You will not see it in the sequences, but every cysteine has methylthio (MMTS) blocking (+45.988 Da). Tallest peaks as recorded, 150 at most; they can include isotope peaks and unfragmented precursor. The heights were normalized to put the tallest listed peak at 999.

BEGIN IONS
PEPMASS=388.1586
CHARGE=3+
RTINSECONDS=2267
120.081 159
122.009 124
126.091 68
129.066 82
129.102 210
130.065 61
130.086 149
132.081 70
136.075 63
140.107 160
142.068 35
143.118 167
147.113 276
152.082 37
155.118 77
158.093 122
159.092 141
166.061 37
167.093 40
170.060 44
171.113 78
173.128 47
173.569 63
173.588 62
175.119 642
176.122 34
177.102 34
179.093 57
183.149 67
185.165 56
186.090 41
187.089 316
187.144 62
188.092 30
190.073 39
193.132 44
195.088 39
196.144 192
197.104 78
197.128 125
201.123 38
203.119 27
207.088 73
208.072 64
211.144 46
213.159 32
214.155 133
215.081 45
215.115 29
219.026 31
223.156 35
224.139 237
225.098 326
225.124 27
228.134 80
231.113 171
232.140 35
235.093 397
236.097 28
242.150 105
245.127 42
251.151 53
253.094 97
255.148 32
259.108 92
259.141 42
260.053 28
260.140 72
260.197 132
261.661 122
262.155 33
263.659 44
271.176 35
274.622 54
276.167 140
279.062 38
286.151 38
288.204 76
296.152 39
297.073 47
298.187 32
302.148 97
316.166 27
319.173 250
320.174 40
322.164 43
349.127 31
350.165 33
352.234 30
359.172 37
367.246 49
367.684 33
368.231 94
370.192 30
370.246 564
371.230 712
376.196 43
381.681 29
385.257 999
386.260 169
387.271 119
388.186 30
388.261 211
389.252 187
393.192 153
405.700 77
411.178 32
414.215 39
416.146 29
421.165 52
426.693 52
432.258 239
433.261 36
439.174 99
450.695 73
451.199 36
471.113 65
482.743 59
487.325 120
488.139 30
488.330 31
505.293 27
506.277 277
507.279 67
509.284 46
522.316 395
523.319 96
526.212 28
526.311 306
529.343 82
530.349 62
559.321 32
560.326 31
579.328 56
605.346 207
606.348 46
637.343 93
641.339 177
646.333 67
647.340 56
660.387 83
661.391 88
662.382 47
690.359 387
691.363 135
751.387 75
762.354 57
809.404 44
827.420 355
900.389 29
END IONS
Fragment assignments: 175.119 y1 +R; 288.204 y2 +I; 385.257 y3 +P; 193.132 y3²⁺; 522.316 y4 +H; 261.661 y4²⁺; 637.343 y5 +D; 319.173 y5²⁺; 751.387 y6 +N; 376.196 y6²⁺; 900.389 y7 +C; 450.695 y7²⁺; 158.093 y1-NH3; 271.176 y2-NH3; 367.246 y3-H2O; 368.231 y3-NH3; 505.293 y4-NH3; 367.684 y6-NH3²⁺; 122.009 a1; 235.093 a2; 176.122 y1 iso1; 236.097 a2 iso1; 386.260 y3 iso1; 451.199 y7²⁺ iso1; 523.319 y4 iso1
Proposed sequence: CLCNDHPIR (99%)
Modified residues: only the fixed ones
Elemental formula: C45H75N15O13S4
Theoretical neutral mass: 1161.4552 Da
Mass error: -1.0 ppm
Intensity explained: 26%
Cleavages seen: 7 of 8
Organism: Mus musculus
Residues the ladder does not order: C1-L2

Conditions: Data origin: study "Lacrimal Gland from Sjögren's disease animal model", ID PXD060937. Species: Mus musculus. Experimental condition: material: lacrimal gland; strain: BALB/c; health: healthy control; time: 38 weeks of age; extract: urea lysate, S-Trap tryptic digest. Peptides were produced with trypsin as the protease. Which instrument and fragmentation? Orbitrap Fusion ETD and HCD.